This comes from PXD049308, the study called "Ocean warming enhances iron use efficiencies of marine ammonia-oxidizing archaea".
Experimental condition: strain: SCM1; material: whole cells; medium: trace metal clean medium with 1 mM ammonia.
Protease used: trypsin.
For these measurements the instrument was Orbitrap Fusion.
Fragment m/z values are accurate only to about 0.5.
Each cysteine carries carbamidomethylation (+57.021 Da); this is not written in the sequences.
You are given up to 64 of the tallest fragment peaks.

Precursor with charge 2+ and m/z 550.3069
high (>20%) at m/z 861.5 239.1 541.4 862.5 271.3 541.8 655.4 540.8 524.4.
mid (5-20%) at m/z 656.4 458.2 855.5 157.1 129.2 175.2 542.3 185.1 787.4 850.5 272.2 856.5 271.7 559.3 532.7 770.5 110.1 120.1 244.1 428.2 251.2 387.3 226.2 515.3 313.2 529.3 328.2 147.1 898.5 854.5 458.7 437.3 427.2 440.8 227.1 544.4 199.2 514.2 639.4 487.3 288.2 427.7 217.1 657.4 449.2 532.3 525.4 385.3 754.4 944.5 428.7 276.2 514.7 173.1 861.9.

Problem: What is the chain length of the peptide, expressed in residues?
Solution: Residues: 9.

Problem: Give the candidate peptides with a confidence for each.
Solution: {"ALQMDIRPR": "secure"}

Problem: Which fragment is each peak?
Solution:
175.2 y1
272.2 y2
428.2 y3
271.3 y4++
656.4 y5
787.4 y6
458.2 y7++
514.7 y8++
185.1 b2
313.2 b3
559.3 b5
639.4 y5-NH3
385.3 y6-H2O++
898.5 y7-NH3
449.2 y7-H2O++
427.2 b4-NH3
655.4 b6-NH3
157.1 y1-H2O or a2
657.4 y5 isotope

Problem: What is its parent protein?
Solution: Dihydroxy-acid dehydratase (ilvD, A9A271), residues 241 to 249.

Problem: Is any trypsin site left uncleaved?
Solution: Missed sites: 0.

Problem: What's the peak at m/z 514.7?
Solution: The annotation at m/z 514.7 is y8++, which stands for the last 8 residues (LQMDIRPR), charge 2+.